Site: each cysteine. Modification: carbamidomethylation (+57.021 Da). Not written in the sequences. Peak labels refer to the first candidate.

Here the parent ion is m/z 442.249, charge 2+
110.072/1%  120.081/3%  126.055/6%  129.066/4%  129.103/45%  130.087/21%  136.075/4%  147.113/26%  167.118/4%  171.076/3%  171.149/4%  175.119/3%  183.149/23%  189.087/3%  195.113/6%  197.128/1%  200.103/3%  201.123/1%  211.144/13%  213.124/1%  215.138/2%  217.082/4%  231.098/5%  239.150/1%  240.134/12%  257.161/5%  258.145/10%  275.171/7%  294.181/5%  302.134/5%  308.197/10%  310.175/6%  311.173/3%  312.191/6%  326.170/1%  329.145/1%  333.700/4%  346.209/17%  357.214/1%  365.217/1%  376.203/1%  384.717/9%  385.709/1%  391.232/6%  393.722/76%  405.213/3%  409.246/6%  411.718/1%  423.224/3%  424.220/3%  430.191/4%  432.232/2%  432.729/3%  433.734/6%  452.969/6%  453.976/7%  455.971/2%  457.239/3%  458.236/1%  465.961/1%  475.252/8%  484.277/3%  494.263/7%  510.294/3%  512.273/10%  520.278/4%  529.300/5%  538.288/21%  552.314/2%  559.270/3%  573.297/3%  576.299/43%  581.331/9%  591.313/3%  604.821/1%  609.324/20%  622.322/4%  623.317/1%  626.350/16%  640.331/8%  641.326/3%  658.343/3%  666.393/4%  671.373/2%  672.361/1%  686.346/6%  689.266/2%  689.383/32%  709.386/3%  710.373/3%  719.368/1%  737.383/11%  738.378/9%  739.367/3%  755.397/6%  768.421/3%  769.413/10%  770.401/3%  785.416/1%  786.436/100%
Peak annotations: {"129.103": "y1-H2O", "130.087": "y1-NH3", "147.113": "y1", "167.118": "a2", "183.149": "internal-PL-CO", "195.113": "b2", "197.128": "internal-LT-H2O", "200.103": "internal-AQ", "211.144": "internal-PL", "215.138": "internal-LT", "231.098": "internal-TE", "257.161": "y2-H2O", "258.145": "y2-NH3", "275.171": "y2", "294.181": "internal-PLT-H2O", "302.134": "internal-TEA", "308.197": "b3", "312.191": "internal-PLT", "329.145": "internal-EAQ", "346.209": "y3", "384.717": "y7-H2O++", "391.232": "b4-H2O", "393.722": "y7++", "409.246": "b4", "430.191": "internal-TEAQ", "433.734": "precursor-NH3++", "457.239": "y4-H2O", "475.252": "y4", "510.294": "a5", "512.273": "internal-PLTEA", "520.278": "b5-H2O", "538.288": "b5", "559.270": "y5-NH3", "576.299": "y5", "581.331": "a6", "591.313": "b6-H2O", "609.324": "b6", "640.331": "internal-PLTEAQ", "671.373": "y6-H2O", "672.361": "y6-NH3", "689.383": "y6", "709.386": "a7", "719.368": "b7-H2O", "737.383": "b7", "768.421": "y7-H2O", "769.413": "y7-NH3", "786.436": "y7"}
Proposed peptide: PPLTEAQK
Posterior probability: 99%
Matched intensity: 77%; Bond coverage: 7 of 7; From protein: COP9 signalosome complex subunit 7a (COPS7A, Q9UBW8); Neutral mass: 882.483 Da

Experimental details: Species of origin: Homo sapiens. The technique used to fragment the peptides was HCD.